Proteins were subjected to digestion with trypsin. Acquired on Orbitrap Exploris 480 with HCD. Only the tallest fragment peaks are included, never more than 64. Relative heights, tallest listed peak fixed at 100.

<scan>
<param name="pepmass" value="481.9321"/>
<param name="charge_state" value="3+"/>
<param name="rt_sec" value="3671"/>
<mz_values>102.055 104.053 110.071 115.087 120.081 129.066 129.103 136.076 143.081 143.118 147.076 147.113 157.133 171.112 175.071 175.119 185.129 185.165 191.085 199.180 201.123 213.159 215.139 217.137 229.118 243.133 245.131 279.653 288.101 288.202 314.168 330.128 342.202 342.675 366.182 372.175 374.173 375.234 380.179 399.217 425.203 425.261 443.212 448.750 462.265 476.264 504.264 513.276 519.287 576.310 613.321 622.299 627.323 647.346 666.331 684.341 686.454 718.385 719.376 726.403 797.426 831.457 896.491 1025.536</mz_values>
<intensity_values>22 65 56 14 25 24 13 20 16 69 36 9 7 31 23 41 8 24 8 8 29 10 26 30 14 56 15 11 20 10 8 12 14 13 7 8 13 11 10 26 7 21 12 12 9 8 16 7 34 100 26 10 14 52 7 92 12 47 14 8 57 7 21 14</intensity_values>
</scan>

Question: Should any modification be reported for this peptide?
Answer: No, there is none to report.

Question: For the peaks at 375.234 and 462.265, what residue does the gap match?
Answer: Taking the difference yields 87.031, in agreement with serine (S), residue mass 87.032.

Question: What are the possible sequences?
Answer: AVLEEAIAAGGSSLR, probability 99%

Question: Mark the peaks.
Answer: {"imm(E)": 102.06, "a2": 143.12, "b2": 171.11, "y1": 175.12, "y6-H2O++": 279.65, "y2": 288.20, "internal-EAI": 314.17, "internal-EEA": 330.13, "internal-VLE": 342.20, "internal-LEE": 372.18, "y3": 375.23, "internal-LEEA": 443.21, "y4": 462.27, "y5": 519.29, "y6": 576.31, "b6": 613.32, "y7": 647.35, "y8": 718.39, "b7": 726.40, "y9": 831.46}

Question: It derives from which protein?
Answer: Formamidopyrimidine-DNA glycosylase (mutM, A1BAN2), residues 214 to 228.